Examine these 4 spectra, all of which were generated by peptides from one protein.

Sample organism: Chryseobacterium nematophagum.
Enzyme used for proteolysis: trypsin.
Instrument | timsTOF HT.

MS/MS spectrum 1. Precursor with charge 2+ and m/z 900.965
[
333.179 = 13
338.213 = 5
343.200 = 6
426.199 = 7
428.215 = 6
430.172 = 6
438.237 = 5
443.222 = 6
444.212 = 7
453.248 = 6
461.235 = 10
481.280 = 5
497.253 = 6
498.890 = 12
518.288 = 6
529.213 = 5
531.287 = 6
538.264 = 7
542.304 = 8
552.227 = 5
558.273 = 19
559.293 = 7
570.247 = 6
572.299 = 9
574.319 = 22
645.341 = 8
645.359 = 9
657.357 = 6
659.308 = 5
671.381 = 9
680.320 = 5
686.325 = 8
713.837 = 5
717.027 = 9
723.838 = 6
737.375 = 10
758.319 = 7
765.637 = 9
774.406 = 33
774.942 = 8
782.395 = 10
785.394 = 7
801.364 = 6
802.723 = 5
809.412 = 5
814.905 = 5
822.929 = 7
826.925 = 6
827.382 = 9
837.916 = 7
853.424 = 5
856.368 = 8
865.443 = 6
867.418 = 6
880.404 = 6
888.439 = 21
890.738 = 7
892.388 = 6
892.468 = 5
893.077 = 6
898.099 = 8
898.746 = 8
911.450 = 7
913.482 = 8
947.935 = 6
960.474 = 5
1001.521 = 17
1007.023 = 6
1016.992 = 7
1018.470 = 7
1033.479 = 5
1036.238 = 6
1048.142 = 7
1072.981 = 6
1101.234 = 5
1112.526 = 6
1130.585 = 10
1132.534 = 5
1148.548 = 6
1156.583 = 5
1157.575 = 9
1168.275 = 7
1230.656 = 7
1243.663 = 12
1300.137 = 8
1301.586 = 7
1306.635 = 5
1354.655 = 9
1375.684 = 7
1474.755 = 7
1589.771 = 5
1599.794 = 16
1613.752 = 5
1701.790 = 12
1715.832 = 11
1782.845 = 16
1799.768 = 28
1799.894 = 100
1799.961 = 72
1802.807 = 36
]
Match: IVDTELELNEAIQEGK (0.99)
Peak annotations: 333.179 y3, 428.215 int(LNEA), 443.222 y4-18, 444.212 y4-17, 461.235 y4, 558.273 b5, 574.319 y5, 645.359 y6, 737.375 y13(2+), 774.406 y7, 782.395 b7-18, 888.439 y8, 892.468 prec-17(2+), 913.482 b8, 1001.521 y9, 1130.585 y10, 1156.583 b10, 1243.663 y11

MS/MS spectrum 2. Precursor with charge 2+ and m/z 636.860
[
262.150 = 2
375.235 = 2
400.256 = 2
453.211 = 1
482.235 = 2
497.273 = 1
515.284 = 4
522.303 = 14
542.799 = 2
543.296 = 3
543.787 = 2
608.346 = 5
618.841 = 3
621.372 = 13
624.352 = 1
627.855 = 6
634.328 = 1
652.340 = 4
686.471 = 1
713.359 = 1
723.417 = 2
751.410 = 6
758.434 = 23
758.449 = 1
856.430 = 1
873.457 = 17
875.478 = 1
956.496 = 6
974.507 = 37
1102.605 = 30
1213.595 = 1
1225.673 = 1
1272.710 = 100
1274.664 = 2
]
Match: GLKTDHVFISR (0.99)
Peak annotations: 262.150 y2, 375.235 y3, 400.256 b4, 453.211 int(TDHV), 482.235 int(KTDH), 497.273 b5-18, 515.284 b5, 522.303 y4, 542.799 y9-18(2+), 543.296 y9-17(2+), 608.346 y10(2+), 621.372 y5, 627.855 prec-18(2+), 634.328 b6-18, 652.340 b6, 723.417 a7, 751.410 b7, 758.434 y6, 856.430 y7-17, 873.457 y7, 956.496 y8-18, 974.507 y8, 1102.605 y9, 1272.710 prec

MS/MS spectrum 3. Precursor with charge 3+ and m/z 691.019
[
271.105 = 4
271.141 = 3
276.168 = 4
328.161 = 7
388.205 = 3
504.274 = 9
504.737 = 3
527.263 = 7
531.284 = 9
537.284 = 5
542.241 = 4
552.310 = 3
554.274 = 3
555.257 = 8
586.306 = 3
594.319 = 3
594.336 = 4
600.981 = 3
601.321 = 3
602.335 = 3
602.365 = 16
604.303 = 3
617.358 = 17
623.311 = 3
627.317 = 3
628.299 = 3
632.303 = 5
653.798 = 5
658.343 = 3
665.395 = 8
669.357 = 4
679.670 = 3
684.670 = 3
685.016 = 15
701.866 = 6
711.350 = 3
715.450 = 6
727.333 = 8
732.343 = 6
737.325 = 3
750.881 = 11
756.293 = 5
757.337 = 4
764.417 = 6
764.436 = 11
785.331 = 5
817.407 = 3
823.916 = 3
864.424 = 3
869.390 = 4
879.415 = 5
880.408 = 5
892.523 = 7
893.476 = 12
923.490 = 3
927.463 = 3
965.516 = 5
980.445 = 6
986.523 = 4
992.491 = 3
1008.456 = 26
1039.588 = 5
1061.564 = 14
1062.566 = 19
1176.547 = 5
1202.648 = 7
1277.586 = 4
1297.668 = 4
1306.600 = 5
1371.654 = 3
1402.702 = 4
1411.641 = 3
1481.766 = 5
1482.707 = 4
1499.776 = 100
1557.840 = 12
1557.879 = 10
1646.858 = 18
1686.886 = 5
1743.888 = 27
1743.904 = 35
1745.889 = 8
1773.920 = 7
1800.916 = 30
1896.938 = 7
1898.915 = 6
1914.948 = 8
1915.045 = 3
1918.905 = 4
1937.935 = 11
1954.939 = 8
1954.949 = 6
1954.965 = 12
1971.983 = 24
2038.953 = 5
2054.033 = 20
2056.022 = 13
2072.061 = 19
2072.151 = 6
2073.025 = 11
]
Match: VGNGPFPSELDNELGEKIR (0.99)
Peak annotations: 271.141 b3, 328.161 b4, 537.284 y9(2+), 554.274 b6-18, 555.257 b6-17, 600.981 y16(3+), 601.321 y16(3+) 13C, 602.365 y5, 658.343 y11(2+), 685.016 prec-18(3+), 701.866 y12(2+), 715.450 y6, 823.916 y14(2+), 1297.668 y11-18, 1402.702 y12, 1481.766 y13-18, 1499.776 y13, 1646.858 y14, 1743.888 y15, 1800.916 y16, 1896.938 b18, 1914.948 y17, 1954.949 y18-17, 1971.983 y18

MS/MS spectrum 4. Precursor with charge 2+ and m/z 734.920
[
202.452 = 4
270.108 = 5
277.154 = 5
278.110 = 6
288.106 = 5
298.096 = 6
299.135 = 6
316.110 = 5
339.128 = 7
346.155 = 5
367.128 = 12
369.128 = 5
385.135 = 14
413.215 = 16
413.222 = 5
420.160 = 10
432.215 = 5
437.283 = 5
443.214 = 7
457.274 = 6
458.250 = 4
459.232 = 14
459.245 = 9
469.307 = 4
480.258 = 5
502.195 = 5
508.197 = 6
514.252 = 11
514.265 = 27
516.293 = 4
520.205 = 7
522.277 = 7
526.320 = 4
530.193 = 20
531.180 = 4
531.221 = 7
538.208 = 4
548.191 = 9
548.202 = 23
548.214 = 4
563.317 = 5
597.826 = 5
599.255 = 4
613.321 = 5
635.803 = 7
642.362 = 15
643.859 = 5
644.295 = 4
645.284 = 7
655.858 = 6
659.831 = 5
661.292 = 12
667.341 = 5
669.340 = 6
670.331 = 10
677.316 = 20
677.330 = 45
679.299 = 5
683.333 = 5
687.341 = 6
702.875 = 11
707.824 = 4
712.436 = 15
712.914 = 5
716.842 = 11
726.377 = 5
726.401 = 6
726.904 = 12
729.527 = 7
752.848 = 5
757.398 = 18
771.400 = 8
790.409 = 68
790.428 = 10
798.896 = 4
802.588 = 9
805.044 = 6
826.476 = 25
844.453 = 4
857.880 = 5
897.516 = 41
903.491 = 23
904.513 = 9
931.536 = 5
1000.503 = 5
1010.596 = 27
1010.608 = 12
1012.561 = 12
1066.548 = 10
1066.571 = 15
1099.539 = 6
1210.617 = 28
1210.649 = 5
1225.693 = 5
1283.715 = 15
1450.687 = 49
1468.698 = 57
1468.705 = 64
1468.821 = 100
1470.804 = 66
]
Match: GKC(cam)IIANGVVVNPK (0.99)
Peak annotations: 346.155 b3, 457.274 y4, 459.232 b4, 642.362 y12(2+), 712.436 y7, 726.401 prec-17(2+), 757.398 b7, 826.476 y8, 897.516 y9, 1010.596 y10, 1012.561 b10, 1283.715 y12
Looks chimeric with: EEGSYLLYTHEK (2+), giving 413.215 y3, 514.265 y4, 677.330 y5, 790.409 y6, 903.491 y7, 1210.617 y10

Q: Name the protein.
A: Adenylosuccinate synthetase (purA, A0A3M7L9B8).

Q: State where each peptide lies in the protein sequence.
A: GKCIIANGVVVNPK (64-77), GLKTDHVFISR (90-100), IVDTELELNEAIQEGK (200-215), VGNGPFPSELDNELGEKIR (272-290).

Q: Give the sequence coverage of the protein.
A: They account for 60 of the protein's 428 residues (14%).